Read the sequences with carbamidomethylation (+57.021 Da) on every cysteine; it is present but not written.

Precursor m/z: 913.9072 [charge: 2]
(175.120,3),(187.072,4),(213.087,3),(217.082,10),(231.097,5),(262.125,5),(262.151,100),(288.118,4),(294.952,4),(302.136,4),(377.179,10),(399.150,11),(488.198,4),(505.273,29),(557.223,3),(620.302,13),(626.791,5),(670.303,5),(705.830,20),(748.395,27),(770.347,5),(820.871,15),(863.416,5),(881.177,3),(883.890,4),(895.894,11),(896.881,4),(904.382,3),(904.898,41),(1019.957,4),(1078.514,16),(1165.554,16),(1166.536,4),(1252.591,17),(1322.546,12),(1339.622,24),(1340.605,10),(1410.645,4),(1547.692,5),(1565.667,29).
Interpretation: GETEASSSSQDKDKDSR
Assignment confidence: firm, 99%
Modified residues: none | Formula: C69H115N23O35 | Share of listed intensity explained: 86% | Cleavages seen: 14 of 16 | Observed mass: 1825.800 Da
Ion assignments: y1 175.120; y2 262.151; y3 377.179; y4 505.273; y5 620.302; y6 748.395; y7 863.416; y9 1078.514; y10 1165.554; y11 1252.591; y11^2+ 626.791; y12 1339.622; y12^2+ 670.303; y13 1410.645; y13^2+ 705.830; y14^2+ 770.347; y15^2+ 820.871; b2 187.072; b3 288.118; b5 488.198; b13 1322.546; b15 1565.667; b4-H2O 399.150; b6-H2O 557.223; prec-H2O^2+ 904.898; int(ET-H2O) 213.087; int(ET) 231.097; int(TEA) 302.136

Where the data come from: The origin of the sample is Homo sapiens. The spectra were recorded with HCD fragmentation.